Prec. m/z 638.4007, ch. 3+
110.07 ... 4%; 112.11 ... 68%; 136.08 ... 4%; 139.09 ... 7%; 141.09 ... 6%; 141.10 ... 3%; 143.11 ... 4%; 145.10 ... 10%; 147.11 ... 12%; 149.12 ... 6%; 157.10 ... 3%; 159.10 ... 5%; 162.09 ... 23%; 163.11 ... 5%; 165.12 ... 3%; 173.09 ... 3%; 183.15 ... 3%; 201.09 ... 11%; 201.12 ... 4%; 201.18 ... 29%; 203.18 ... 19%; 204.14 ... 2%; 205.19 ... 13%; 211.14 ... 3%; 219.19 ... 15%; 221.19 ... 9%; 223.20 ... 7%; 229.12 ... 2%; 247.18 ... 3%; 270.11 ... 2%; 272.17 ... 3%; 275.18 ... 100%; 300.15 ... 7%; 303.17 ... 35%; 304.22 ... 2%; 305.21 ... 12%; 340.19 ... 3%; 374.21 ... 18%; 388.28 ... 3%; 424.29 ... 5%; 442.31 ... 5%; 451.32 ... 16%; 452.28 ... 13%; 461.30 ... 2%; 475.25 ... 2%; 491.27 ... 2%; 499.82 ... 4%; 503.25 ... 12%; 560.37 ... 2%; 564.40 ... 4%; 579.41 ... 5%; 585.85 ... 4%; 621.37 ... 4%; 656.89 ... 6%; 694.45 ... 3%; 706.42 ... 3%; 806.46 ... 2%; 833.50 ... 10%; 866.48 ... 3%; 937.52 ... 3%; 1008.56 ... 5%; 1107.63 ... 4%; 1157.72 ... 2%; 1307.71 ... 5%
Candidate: [iTRAQ8plex]-FPVK[iTRAQ8plex]PGDLK[iTRAQ8plex]
Probability: 90%
Lower-ranked matches: n/a
PTMs: an iTRAQ 8-plex tag on the N-terminus, an iTRAQ 8-plex tag on K4 and an iTRAQ 8-plex tag on K9
Molecular formula: C69[13C]21H149N20[15N]3O21
Precursor mass error: -5.8 ppm
Bond coverage: 4 of 8
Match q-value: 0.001
Measured neutral mass: 1912.180 Da
Residues whose order the peaks leave open: P2-K4, P5-D7
Labelled peaks:
  451.32 y1
  564.40 y2
  833.50 y5
  452.28 b1
  424.29 a1

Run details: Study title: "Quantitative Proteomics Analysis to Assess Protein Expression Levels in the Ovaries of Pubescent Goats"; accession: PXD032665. organism=Capra hircus. Sample details: strain: Anhui white goat; material: ovary; itraq mix: prepubertal and pubertal ovaries. The protein sample was treated with trypsin for digestion. MS used: Q Exactive HF.